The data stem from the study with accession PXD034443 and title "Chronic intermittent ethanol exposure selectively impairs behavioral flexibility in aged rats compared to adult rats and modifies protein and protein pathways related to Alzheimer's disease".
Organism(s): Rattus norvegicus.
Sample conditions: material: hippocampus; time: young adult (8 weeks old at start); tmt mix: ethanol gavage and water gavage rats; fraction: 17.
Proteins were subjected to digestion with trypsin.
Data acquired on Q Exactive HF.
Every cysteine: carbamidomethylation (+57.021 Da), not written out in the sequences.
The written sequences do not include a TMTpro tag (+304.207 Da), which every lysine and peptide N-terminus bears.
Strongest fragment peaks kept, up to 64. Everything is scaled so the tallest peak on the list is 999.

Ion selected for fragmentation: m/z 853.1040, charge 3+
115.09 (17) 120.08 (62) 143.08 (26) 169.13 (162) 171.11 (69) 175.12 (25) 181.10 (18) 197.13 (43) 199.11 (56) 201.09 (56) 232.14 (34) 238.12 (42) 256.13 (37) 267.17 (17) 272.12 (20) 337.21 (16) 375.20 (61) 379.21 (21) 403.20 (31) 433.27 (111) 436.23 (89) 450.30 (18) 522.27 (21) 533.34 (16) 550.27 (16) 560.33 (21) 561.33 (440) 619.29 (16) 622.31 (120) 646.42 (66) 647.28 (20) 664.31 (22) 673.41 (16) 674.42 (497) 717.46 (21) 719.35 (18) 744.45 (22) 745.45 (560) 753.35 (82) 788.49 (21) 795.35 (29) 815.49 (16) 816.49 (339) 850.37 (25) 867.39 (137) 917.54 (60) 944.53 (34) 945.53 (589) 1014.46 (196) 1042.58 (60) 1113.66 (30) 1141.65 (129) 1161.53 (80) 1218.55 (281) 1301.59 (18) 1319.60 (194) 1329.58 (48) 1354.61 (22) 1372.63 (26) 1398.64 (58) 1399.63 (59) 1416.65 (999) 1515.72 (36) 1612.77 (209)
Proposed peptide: QQLAAEPVPTGFFNMWGFGR (99%)
Modifications: only the fixed ones | Calculated monoisotopic mass: 2556.2908 Da | Explained intensity: 94% | Protein's organism: Rattus norvegicus | Neutral mass: 2556.290 Da | Stretches of unproven order: none
Peak labels:
115.09 → int(AA-CO)
120.08 → immonium F
143.08 → int(AA)
169.13 → int(PV-CO)
171.11 → int(PT-CO)
175.12 → y_1
181.10 → int(PT-H2O)
197.13 → int(PV)
199.11 → int(PT)
201.09 → int(AE)
232.14 → y_2
238.12 → int(PTG-H2O)
256.13 → int(PTG)
272.12 → int(AAE)
379.21 → y_3
403.20 → int(PTGF)
433.27 → b_1
436.23 → y_4
533.34 → a_2
550.27 → int(PTGFF)
561.33 → b_2
622.31 → y_5
646.42 → a_3
664.31 → int(PTGFFN)
674.42 → b_3
717.46 → a_4
745.45 → b_4
753.35 → y_6
788.49 → a_5
816.49 → b_5
850.37 → y_7-NH3
867.39 → y_7
917.54 → a_6
945.53 → b_6
1014.46 → y_8
1042.58 → b_7
1113.66 → a_8
1141.65 → b_8
1161.53 → y_9
1218.55 → y_10
1301.59 → y_11-H2O
1319.60 → y_11
1398.64 → y_12-H2O
1399.63 → y_12-NH3
1416.65 → y_12
1515.72 → y_13
1612.77 → y_14